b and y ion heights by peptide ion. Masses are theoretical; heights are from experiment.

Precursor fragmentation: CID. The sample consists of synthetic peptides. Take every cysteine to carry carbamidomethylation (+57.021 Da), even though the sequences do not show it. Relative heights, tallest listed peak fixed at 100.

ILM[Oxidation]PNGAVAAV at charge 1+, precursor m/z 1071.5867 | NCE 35
954.508  100 [b10] / 698.383  77 [y8]
812.433  62 [b8] / 883.471  62 [b9]
845.419  28 [y9] / 713.365  17 [b7]
487.287  3 [y6] / 585.307  3 [b5]
601.330  3 [y7] / 374.211  2 [b3]
642.328  2 [b6]

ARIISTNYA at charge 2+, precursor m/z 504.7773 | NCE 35
460.253  100 [b8^2] / 756.436  21 [b7]
454.314  20 [b4] / 555.241  12 [y5]
253.118  7 [y2] / 541.346  6 [b5]
642.393  5 [b6] / 468.209  4 [y4]
341.230  3 [b3] / 919.500  3 [b8]
367.161  2 [y3] / 378.722  2 [b7^2]
469.259  2 [y8^2] / 668.325  1 [y6]
781.409  1 [y7]

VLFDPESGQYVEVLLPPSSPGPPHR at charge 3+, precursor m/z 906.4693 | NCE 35
1028.527  100 [y10] / 1122.076  85 [y21^2]
514.767  63 [y10^2] / 1253.124  49 [y23^2]
1179.590  29 [y22^2] / 1254.695  22 [y12]
845.404  17 [b8] / 475.255  11 [b4]
1364.637  11 [b12] / 931.474  10 [y9]
1689.873  10 [b15] / 1463.705  9 [b13]
965.513  8 [y18^2] / 1141.611  7 [y11]
660.358  6 [y6] / 571.309  5 [y11^2]
1009.029  5 [y19^2] / 747.390  4 [y7]
834.422  4 [y8] / 872.973  4 [y16^2]
1073.550  4 [y20^2] / 1576.789  4 [b14]
701.350  3 [b6] / 741.907  3 [y14^2]
973.463  3 [b9] / 1235.594  3 [b11]
360.228  2 [b3] / 466.241  2 [y9^2]
506.283  2 [y4] / 677.385  2 [y13^2]
788.383  2 [b7] / 791.441  2 [y15^2]
1136.526  2 [b10] / 1272.145  2 [b24^2]
572.308  1 [b5]

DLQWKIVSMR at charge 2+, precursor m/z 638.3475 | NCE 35
580.834  100 [y9^2] / 919.518  95 [y7]
605.344  94 [y5] / 733.439  76 [y6]
492.260  56 [y4] / 393.191  31 [y3]
357.177  24 [b3] / 543.256  22 [b4]
784.435  20 [b6] / 524.292  16 [y8^2]
883.504  14 [b7] / 1047.577  12 [y8]
229.118  10 [b2] / 460.263  8 [y7^2]
306.159  5 [y2] / 671.351  3 [b5]
1101.576  3 [b9] / 367.223  2 [y6^2]
970.536  2 [b8] / 551.292  1 [b9^2]

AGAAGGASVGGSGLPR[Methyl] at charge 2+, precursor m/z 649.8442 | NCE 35
657.368  100 [y7] / 843.468  57 [y9]
756.436  34 [y8] / 286.187  32 [y2]
1013.501  30 [b14] / 600.346  29 [y6]
456.220  26 [b7] / 1028.548  23 [y12]
543.325  18 [y5] / 971.527  15 [y11]
914.505  13 [y10] / 550.296  10 [y13^2]
699.342  8 [b10] / 399.271  7 [y3]
385.183  6 [b6] / 585.815  6 [y14^2]
614.326  5 [y15^2] / 642.321  5 [b9]
328.162  4 [b5] / 514.778  4 [y12^2]
900.417  4 [b13] / 271.140  3 [b4]
200.103  2 [b3] / 1110.554  2 [b15]
189.135  1 [y1] / 422.238  1 [y9^2]
486.267  1 [y11^2] / 1099.585  1 [y13]

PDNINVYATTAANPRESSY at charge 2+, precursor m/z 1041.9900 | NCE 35
738.342  100 [y6] / 1430.655  85 [y13]
1196.554  63 [y11] / 1267.591  60 [y12]
852.385  54 [y7] / 1095.506  44 [y10]
923.422  43 [y8] / 994.459  39 [y9]
1345.638  21 [b13] / 653.325  13 [b6]
1529.723  11 [y14] / 864.421  10 [b16^2]
799.900  9 [b15^2] / 951.453  9 [b18^2]
1231.595  8 [b12] / 816.389  7 [b7]
887.426  7 [b8] / 641.289  6 [y5]
1160.558  6 [b11] / 554.257  5 [b5]
1643.766  5 [y15] / 327.130  4 [b3]
907.937  4 [b17^2] / 988.473  4 [b9]
440.214  2 [b4] / 1089.521  2 [b10]
935.950  1 [y17^2] / 993.464  1 [y18^2]

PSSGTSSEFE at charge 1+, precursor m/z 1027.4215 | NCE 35
880.368  100 [b9] / 733.300  58 [b8]
843.337  23 [y8] / 430.193  13 [b5]
517.225  10 [b6] / 756.305  9 [y7]
930.369  9 [y9] / 598.235  7 [y5]
604.257  7 [b7] / 699.283  5 [y6]
511.203  3 [y4]